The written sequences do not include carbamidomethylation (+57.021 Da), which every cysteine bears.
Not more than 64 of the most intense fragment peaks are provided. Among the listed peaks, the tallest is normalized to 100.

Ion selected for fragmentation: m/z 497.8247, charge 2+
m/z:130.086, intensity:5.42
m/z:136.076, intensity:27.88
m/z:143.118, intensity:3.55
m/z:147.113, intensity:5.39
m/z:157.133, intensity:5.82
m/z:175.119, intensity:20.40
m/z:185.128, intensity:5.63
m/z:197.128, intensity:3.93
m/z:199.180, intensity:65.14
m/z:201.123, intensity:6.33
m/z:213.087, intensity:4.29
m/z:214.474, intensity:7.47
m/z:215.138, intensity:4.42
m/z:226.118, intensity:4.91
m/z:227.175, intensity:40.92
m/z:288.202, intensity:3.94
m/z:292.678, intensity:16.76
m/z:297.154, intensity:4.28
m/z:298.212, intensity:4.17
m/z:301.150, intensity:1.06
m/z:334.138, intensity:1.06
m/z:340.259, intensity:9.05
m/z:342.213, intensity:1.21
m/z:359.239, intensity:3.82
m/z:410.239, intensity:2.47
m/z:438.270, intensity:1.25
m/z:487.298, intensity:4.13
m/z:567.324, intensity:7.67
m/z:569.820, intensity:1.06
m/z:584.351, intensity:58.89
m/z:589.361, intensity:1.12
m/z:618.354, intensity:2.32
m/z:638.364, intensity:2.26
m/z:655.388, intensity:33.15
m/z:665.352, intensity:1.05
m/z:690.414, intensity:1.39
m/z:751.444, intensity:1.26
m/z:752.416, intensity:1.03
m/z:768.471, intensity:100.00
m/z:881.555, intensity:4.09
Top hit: LILAPQALR
Probability: 99%
Modified residues: none; Bonds covered: 8 of 8; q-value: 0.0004; Order taken from the database: none
Fragment ions: {"157.133": "int LA-CO", "175.119": "y1", "185.128": "int LA", "199.180": "a2", "226.118": "int PQ", "227.175": "b2", "288.202": "y2", "292.678": "y5^2", "297.154": "int APQ", "298.212": "int ILA", "340.259": "b3", "342.213": "y3-NH3", "359.239": "y3", "410.239": "int LAPQ", "487.298": "y4", "567.324": "y5-NH3", "584.351": "y5", "638.364": "y6-NH3", "655.388": "y6", "690.414": "b7-NH3", "751.444": "y7-NH3", "768.471": "y7", "881.555": "y8"}

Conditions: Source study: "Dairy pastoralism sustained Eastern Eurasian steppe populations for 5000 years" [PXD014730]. Conditions of this sample: organism: Homo sapiens (ancient); material: dental calculus; extract: demineralized, SP3 protein extraction. Digestion protease: trypsin. The mass spectrometer used for acquisition was Q Exactive.